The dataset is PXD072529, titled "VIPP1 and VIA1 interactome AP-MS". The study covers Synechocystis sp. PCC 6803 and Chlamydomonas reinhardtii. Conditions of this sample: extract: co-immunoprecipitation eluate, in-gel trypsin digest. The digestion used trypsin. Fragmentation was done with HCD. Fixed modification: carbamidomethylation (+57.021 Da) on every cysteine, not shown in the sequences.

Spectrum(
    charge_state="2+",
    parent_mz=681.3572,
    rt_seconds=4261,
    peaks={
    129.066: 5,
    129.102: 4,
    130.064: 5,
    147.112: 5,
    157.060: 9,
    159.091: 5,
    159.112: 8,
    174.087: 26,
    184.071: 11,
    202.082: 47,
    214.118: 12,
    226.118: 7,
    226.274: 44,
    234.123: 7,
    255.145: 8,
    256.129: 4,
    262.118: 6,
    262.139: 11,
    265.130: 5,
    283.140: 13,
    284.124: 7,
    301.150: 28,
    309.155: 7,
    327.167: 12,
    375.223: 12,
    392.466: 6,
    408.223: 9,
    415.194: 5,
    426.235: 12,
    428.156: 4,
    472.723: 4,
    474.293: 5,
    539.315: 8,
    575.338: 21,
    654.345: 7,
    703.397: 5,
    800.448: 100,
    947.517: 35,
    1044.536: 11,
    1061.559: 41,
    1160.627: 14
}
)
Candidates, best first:
  NSVNFPQTVLDK (very strong, 99%)
Formula: C60H96N16O20; Error: +0.9 ppm; Explained intensity: 81%; Bonds covered: 10 of 11; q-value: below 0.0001; Order taken from the database: N1-S2
Annotation: 129.102: y1-H2O, 147.112: y1, 174.087: a2, 184.071: b2-H2O, 202.082: b2, 214.118: VN internal, 226.118: PQ internal, 234.123: NF-CO internal, 262.118: NF internal, 262.139: y2, 283.140: b3-H2O, 284.124: b3-NH3, 301.150: b3, 309.155: PQT-H2O internal, 327.167: PQT internal, 375.223: y3, 415.194: b4, 426.235: PQTV internal, 474.293: y4, 539.315: PQTVL internal, 575.338: y5, 654.345: PQTVLD internal, 703.397: y6, 800.448: y7, 947.517: y8, 1044.536: y9-NH3, 1061.559: y9, 1160.627: y10